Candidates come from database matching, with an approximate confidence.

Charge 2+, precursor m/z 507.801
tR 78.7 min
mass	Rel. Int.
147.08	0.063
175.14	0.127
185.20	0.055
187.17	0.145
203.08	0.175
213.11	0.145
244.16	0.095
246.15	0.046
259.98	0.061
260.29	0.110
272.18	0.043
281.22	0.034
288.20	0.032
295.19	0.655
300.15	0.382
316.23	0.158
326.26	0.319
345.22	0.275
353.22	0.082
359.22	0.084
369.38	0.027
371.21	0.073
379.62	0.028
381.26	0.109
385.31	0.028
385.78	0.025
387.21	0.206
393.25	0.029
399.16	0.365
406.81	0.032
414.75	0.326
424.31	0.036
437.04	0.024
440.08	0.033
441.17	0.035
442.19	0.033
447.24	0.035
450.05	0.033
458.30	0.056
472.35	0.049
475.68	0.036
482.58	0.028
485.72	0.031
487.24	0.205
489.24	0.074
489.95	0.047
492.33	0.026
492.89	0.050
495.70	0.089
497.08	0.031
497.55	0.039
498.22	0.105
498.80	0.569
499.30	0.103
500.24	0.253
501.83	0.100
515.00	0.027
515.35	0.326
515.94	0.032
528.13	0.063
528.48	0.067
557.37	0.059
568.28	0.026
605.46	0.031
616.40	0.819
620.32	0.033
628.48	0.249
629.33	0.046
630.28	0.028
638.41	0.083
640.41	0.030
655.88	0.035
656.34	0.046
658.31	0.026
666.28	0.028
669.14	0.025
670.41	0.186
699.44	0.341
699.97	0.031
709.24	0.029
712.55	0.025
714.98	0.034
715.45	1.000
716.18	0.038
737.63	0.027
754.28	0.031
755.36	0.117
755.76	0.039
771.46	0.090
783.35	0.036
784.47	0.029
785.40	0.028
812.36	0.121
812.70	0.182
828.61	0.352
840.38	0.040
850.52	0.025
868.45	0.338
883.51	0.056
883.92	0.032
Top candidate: MAIAIGLTPK (confidence 99%)
PTMs: none
Explained intensity: 32%
Cleavages seen: 9 of 9
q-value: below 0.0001
Protein: Uncharacterized protein (AB1Y20_008448, A0AB34ITW6)
Organism: Prymnesium parvum
Residues the ladder does not order: none
Peak labels: 147.08 is y(1)+, 175.14 is a(2)+, 203.08 is b(2)+, 244.16 is y(2)+, 288.20 is a(3)+, 316.23 is b(3)+, 345.22 is y(3)+, 359.22 is a(4)+, 387.21 is b(4)+, 458.30 is y(4)+, 498.80 is prec-H2O++, 500.24 is b(5)+, 515.35 is y(5)+, 557.37 is b(6)+, 628.48 is y(6)+, 629.33 is y(6)+ isotope, 670.41 is b(7)+, 699.44 is y(7)+, 771.46 is b(8)+, 850.52 is b(9)-H2O+, 868.45 is b(9)+, 883.51 is y(9)+

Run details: Sample source (organism): Prymnesium parvum. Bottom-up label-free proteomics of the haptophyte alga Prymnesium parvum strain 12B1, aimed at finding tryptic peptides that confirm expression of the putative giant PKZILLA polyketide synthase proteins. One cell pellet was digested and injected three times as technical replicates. Conditions of this sample: strain: 12B1; material: lyophilized cell pellet; extract: tryptic peptides (urea/SDS lysate). Peptides were produced with trypsin as the protease. Fragment spectra were generated by CID and measured on Orbitrap Fusion. Expect fragment mass errors of up to 0.5 m/z.